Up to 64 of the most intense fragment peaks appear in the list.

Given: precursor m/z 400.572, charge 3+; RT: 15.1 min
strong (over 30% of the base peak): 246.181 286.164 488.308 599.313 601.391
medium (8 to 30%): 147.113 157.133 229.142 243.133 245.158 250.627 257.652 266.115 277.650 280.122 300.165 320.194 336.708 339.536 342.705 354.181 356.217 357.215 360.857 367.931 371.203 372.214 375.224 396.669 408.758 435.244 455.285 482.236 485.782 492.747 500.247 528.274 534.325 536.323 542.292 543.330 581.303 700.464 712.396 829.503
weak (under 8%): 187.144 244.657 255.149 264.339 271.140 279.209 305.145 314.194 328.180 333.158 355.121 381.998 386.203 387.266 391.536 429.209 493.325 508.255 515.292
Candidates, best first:
* AGK[GG]EVLLEVK - 99%
Modified residues: a diglycine remnant of ubiquitin on K3; Formula: C53H94N14O17; Bond coverage: 8 of 9; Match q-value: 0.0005; Neutral mass: 1198.694 Da
Labelled peaks: 147.113 is y1 | 243.133 is internal LE | 244.657 is y4²⁺ | 246.181 is y2 | 250.627 is b4²⁺ | 300.165 is b5²⁺ | 354.181 is b3-NH3 | 356.217 is internal LLE | 357.215 is y3-H2O | 371.203 is b3 | 375.224 is y3 | 429.209 is internal GK[GG]E | 455.285 is internal EVLL | 482.236 is b4-H2O | 488.308 is y4 | 500.247 is b4 | 528.274 is internal GK[GG]EV | 536.323 is y8²⁺ | 581.303 is b5-H2O | 599.313 is b5 | 601.391 is y5 | 700.464 is y6 | 712.396 is b6 | 829.503 is y7

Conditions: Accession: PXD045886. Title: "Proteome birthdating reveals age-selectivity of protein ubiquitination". The specimen is from Homo sapiens. Experimental condition: treatment: vehicle (DMSO). Cleavage enzyme: trypsin. Instrument: Orbitrap Fusion Lumos (fragmentation by HCD).